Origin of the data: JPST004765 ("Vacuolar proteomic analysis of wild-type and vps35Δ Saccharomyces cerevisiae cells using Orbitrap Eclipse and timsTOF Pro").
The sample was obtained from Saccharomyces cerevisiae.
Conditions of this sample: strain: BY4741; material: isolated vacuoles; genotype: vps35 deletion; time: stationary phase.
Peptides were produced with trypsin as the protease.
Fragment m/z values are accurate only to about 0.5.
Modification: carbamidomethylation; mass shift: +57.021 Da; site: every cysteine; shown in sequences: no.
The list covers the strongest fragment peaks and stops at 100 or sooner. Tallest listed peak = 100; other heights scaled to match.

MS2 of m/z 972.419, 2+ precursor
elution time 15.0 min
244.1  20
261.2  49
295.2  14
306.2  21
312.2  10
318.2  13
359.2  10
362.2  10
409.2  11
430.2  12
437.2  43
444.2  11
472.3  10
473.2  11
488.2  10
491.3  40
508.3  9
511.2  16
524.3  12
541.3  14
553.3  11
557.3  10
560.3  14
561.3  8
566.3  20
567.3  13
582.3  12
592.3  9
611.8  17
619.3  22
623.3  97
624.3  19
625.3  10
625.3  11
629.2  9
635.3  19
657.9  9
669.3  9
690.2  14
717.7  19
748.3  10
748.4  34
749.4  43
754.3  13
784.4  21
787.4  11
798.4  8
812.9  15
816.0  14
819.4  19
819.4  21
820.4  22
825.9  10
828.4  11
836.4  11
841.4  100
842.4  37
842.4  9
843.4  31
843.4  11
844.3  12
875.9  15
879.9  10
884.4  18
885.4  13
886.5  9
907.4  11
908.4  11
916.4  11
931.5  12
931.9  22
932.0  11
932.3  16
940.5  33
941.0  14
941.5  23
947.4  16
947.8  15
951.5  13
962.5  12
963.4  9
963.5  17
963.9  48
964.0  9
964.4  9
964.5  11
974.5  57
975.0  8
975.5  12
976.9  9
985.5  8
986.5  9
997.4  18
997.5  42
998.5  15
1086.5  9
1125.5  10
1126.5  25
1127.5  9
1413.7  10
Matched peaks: 261.2 b2, 306.2 y2, 362.2 b3, 437.2 y3, 473.2 b4-H2O, 491.3 b4, 566.3 y4, 619.3 b5, 623.3 y5, 624.3 y5+i, 748.4 b6, 754.3 y6, 819.4 b7, 841.4 y7, 842.4 y7+i, 940.5 y8, 947.4 b8, 963.5 prec-H2O^2, 986.5 b9-H2O, 997.5 y9, 998.5 y9+i, 1086.5 b10-NH3, 1125.5 y10
Top hit: IM[+15.9949]TEQEAQGVSMGEMMR (confident)
Formula: C76H130N22O29S4; Calculated mass: 1942.8257 Da; Bond coverage: 14 of 16; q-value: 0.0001; Source protein: Polyamine transporter 3 (TPO3, Q06451); Organism: Saccharomyces cerevisiae; Observed mass: 1942.823 Da; Order not fixed by the main ion series: I1-M2, M16-R17